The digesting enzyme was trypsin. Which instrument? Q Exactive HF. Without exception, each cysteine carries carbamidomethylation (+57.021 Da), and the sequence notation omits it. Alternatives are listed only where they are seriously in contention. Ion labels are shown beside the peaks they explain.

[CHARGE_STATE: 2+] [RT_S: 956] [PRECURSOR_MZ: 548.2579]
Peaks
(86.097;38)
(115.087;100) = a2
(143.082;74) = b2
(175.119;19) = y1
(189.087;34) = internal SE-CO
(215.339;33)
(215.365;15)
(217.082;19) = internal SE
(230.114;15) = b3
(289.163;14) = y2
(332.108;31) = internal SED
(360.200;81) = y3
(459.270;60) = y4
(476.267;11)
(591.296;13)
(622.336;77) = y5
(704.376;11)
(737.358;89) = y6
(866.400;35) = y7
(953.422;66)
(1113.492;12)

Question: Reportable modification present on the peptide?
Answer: Nope.

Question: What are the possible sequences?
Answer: AASEDYVANR
Certainty: confident
Lower-ranked matches: none

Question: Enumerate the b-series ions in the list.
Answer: b2 and b3.

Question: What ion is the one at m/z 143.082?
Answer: m/z 143.082 represents b2, namely the first 2 residues (AA), charge 1+.

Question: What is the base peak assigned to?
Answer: m/z 115.087 is identified as a2, representing the first 2 residues (AA), charge 1+, minus CO.

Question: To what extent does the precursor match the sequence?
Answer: Using the theoretical m/z of 548.2569, one obtains an error of +1.8 ppm.